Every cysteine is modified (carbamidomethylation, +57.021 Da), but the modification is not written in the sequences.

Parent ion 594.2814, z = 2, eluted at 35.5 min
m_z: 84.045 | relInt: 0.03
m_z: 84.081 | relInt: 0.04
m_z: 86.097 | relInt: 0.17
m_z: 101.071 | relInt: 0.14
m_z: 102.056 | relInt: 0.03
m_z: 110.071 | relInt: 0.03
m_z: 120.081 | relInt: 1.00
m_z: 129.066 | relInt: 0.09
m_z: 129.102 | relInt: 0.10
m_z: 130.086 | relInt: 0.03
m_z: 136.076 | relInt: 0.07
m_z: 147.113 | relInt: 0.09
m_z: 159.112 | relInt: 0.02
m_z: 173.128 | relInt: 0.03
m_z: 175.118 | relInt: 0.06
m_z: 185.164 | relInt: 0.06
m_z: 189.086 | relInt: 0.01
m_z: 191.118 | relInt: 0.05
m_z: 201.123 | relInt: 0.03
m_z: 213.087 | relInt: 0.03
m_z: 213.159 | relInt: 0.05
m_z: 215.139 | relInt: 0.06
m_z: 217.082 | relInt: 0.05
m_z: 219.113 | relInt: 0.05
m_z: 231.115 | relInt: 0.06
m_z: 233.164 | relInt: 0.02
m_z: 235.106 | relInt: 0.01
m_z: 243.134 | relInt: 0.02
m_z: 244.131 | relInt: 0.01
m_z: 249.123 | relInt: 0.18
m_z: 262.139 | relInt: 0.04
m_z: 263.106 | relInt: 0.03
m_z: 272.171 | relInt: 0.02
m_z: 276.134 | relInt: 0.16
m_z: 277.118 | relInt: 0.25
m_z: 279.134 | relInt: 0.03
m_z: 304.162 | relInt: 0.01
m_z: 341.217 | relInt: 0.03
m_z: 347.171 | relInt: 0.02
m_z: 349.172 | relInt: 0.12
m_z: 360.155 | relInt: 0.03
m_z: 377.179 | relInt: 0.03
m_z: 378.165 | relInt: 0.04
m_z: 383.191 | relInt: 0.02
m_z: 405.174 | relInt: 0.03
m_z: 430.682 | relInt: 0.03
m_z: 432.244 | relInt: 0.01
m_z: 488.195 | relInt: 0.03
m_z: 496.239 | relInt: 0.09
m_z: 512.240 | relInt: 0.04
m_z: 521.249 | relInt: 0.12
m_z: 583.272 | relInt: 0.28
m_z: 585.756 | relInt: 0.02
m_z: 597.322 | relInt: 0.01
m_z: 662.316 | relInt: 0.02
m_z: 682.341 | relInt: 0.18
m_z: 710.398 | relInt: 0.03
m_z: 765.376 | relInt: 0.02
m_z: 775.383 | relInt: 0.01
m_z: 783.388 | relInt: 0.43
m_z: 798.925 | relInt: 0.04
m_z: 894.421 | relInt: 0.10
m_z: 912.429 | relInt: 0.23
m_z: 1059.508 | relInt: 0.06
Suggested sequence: GAFETVSFSDK - confident, 99%
Modified residues: none
Elemental formula: C53H78N12O19
Calculated monoisotopic mass: 1186.5506 Da
Precursor mass error: -2.0 ppm
Cleavages seen: 9 of 10
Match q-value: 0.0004
Species: Psylliodes chrysocephalus
Observed mass: 1186.548 Da
Order not shown by the fragments: G1-A2
Ion assignments: 120.081 is imm F, 783.388 is y7, 583.272 is y5, 277.118 is FE internal, 912.429 is y8, 682.341 is y6, 249.123 is FE-CO internal, 276.134 is b3, 101.071 is a2, 521.249 is y9-H2O^2, 349.172 is y3, 129.102 is y1-H2O, 894.421 is y8-H2O, 496.239 is y4, 129.066 is b2, 147.113 is y1, 1059.508 is y9, 219.113 is AF internal, 191.118 is AF-CO internal, 262.139 is y2, 378.165 is FET internal, 84.081 is imm K-NH3, 360.155 is FET-H2O internal, 173.128 is TV-CO internal, 102.056 is imm E, 405.174 is b4, 201.123 is TV internal, 130.086 is y1-NH3, 84.045 is imm E-H2O, 377.179 is a4, 765.376 is y7-H2O, 383.191 is y7-H2O^2, 235.106 is SF internal, 244.131 is y2-H2O

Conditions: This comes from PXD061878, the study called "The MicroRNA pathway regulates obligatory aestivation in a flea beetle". The sample originates from Psylliodes chrysocephalus. Sample conditions: material: whole body, adult females (pool of 4). The sample was digested using trypsin. Tandem mass spectra were obtained on Q Exactive by means of HCD fragmentation.